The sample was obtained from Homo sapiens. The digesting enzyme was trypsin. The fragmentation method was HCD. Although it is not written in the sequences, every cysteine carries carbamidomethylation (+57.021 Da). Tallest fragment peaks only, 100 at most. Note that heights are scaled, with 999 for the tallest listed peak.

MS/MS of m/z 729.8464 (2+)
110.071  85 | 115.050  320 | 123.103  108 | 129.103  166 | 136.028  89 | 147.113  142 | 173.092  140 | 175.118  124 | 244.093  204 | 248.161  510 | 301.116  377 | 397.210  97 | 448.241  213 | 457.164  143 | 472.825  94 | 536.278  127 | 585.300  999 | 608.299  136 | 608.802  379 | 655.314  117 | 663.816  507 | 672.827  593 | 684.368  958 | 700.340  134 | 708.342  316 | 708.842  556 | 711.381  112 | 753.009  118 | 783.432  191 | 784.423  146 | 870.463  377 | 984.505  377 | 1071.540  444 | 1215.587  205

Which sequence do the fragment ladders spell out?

Precursor (2+) at m/z 729.8464: neutral mass 1457.678 Da.

y ladder (C-terminus first), start = water + proton (19.018):
y1 147.113: +128.095 = K
y2 248.161: +101.048 = T
y4 448.241: +200.080 = maybe A + E; order not shown
y5 585.300: +137.059 = H
y6 684.368: +99.068 = V
y7 783.432: +99.064 = V
y8 870.463: +87.031 = S
y9 984.505: +114.042 = N
y10 1071.540: +87.035 = S
y12 1215.587: +144.047 = maybe G + S; order not shown
The whole peptide (MH+) lies 243.10 above the last y ion, matching maybe D + Q, or E + N, or G + W; order not shown

b ladder (N-terminus first), start = proton (1.007):
b(n) 115.050: +114.043 = a mass that would fit N, or G + G
b(n) 244.093: +129.043 = E
b(n) 301.116: +57.023 = G

Between the cleavages of b 301.116 and y 1071.540, by the precursor mass: 87.04 = S

Together the steps give [114.043 Da]EGSSNSVVH[200.080 Da]TK, with each open stretch written as its mass.

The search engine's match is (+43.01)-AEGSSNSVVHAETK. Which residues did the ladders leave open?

The gap of 114.043 is (+43.01)-A, calculated 114.043.
The gap of 200.080 is AE, calculated 200.080.
The whole peptide comes to 1457.675 Da, against 1457.678 measured.

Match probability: 0.99
Annotation:
585.300 y(5)
684.368 y(6)
672.827 y(13)^2+
248.161 y(2)
663.816 y(13)-H2O^2+
1071.540 y(10)
301.116 b(3)
870.463 y(8)
984.505 y(9)
115.050 b(1)
448.241 y(4)
1215.587 y(12)
244.093 b(2)
783.432 y(7)
129.103 y(1)-H2O
457.164 b(5)-H2O
147.113 y(1)
608.299 y(12)^2+
536.278 y(10)^2+
110.071 Imm-H